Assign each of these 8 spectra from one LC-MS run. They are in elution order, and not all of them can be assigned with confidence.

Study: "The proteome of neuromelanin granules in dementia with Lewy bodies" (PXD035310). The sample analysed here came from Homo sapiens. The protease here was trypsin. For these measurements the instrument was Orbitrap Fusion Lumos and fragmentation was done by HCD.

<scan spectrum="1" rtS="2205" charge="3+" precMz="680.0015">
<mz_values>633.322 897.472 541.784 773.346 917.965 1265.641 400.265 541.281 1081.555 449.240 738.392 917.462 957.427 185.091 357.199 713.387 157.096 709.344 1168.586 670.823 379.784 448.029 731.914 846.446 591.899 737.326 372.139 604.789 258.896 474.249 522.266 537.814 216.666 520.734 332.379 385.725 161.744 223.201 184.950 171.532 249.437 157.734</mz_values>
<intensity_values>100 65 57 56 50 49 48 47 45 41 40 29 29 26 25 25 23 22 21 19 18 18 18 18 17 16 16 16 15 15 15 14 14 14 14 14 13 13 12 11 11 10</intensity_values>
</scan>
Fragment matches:
400.27	y3 +PKR
713.39	y6 +PTD
357.20	y6^2
897.47	y8 +PS
449.24	y8^2
1081.56	y10 +PS
541.28	y10^2
1168.59	y11 +S
1265.64	y12 +P
633.32	y12^2
738.39	y14^2 +PI
917.46	y18^2
773.35	b8
957.43	b10 +PS
709.34	b8-64
157.10	internal PS-28
185.09	internal PS
541.78	y10^2+i
917.97	y18^2+i
First choice: M[Oxidation]GPSSSPIPSPSPSPTDPKR - high, 90%

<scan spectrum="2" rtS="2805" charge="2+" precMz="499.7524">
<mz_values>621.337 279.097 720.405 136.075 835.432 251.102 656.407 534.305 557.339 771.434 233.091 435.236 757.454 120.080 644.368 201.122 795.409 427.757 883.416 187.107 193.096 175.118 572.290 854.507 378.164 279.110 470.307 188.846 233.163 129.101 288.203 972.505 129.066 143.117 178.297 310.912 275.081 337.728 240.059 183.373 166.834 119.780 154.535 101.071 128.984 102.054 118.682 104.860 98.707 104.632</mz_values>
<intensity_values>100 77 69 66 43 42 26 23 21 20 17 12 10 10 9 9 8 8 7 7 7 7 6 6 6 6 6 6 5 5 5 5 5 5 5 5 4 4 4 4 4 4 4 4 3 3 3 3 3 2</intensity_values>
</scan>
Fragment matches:
175.12	y1 +R
288.20	y2 +L
435.24	y3 +M[Oxidation]
534.31	y4 +V
621.34	y5 +S
720.41	y6 +V
835.43	y7 +D
279.10	b2 +YD
378.16	b3 +V
470.31	y4-64
557.34	y5-64
656.41	y6-64
771.43	y7-64
251.10	a2
187.11	internal VS
136.08	imm. Y
First choice: YDVSVM[Oxidation]LR - very high, 99%

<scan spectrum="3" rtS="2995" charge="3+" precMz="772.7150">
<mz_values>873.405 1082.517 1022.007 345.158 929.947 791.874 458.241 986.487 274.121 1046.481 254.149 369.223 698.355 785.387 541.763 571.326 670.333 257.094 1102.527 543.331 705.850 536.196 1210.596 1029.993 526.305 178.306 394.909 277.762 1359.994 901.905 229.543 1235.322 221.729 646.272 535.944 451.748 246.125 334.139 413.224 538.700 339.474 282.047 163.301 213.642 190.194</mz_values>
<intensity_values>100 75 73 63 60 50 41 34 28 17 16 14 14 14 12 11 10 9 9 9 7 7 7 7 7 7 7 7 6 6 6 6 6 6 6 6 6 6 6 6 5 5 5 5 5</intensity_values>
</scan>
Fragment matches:
369.22	y3 +PPR
698.36	y7
785.39	y8 +S
1082.52	y11 +PAE
541.76	y11^2
670.33	y13^2 +EK
705.85	y14^2 +A
791.87	y16^2 +GD
873.41	y17^2 +Y
929.95	y18^2 +L
986.49	y19^2 +L
1022.01	y20^2 +A
274.12	b2 +LC[Carbamidomethyl]
345.16	b3 +A
458.24	b4 +L
571.33	b5 +L
246.13	a2
543.33	a5
First choice: LC[Carbamidomethyl]ALLYGDAEKPAESGGSQPPR - very high, 99%

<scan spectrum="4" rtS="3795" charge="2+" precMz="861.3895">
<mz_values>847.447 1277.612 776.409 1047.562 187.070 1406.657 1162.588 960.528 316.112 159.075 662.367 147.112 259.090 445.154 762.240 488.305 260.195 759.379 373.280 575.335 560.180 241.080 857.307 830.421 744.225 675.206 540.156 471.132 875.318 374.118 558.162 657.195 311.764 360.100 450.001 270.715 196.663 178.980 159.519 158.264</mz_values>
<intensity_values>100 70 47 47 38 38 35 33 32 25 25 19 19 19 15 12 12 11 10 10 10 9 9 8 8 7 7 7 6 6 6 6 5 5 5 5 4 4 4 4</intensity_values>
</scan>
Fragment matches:
147.11	y1 +K
260.20	y2 +L
373.28	y3 +L
488.31	y4 +D
575.34	y5 +S
662.37	y6 +S
776.41	y7 +N
847.45	y8 +A
960.53	y9 +L
1047.56	y10 +S
1162.59	y11 +D
1277.61	y12 +D
1406.66	y13 +E
187.07	b2 +DA
316.11	b3 +E
445.15	b4 +E
560.18	b5 +D
675.21	b6 +D
762.24	b7 +S
875.32	b8 +L
759.38	y7-17
830.42	y8-17
657.20	b6-18
744.23	b7-18
857.31	b8-18
159.08	a2
241.08	internal EE-18
259.09	internal EE
360.10	internal EDD
374.12	internal EED
First choice: DAEEDDSLANSSDLLK - very high, 99%

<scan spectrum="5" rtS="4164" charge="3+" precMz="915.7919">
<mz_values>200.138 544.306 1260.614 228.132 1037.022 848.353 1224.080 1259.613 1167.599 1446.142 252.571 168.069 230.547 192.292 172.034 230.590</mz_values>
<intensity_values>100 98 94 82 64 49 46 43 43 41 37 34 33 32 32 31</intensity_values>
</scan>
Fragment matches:
544.31	y5
1224.08	y22^2
228.13	b2 +NI
1259.61	b12
200.14	a2
First choice: NIADLM[Oxidation]TQAGVEELESENKIPATQK - low, 60%

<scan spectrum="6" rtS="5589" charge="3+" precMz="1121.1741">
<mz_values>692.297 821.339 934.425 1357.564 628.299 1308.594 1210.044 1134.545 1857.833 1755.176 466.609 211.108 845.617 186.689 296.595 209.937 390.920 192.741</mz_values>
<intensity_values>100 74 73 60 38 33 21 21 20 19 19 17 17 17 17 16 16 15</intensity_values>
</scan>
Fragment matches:
692.30	y6
821.34	y7 +E
934.43	y8 +L
1134.55	y10 +SL
1308.59	y12 +SS
1357.56	b11
628.30	y6-64
First choice: KTQQFFDEM[Oxidation]ADPDLLEESSSLLEPSEM[Oxidation]GR - low, 60%

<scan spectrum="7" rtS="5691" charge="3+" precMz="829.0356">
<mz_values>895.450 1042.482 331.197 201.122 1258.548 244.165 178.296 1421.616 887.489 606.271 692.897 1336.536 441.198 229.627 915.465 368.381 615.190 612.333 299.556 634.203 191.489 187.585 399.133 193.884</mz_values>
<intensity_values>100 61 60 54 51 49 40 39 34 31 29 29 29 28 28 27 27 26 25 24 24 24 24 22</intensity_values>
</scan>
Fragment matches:
244.17	y2 +PK
331.20	y3 +S
895.45	y9
1042.48	y10 +M[Oxidation]
1258.55	y12 +SE
1421.62	y13 +Y
606.27	b5
441.20	b4-18
201.12	a2
First choice: DLTEFSELEYSEM[Oxidation]GSSFSVSPK - high, 90%

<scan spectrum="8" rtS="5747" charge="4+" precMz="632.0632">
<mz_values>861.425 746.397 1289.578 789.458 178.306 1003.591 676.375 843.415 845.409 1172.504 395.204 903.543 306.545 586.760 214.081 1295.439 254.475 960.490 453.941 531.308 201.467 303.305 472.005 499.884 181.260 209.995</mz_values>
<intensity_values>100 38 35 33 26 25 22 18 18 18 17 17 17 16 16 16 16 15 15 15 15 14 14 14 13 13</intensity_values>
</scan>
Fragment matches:
531.31	y5
746.40	y7 +SQ
861.43	y8 +D
960.49	y9 +V
1289.58	b11
843.42	y8-18
1172.50	b10-18
586.76	b10-18^2
First choice: ELDDELM[Oxidation]KEAVLYVDSQEAALK - low, 60%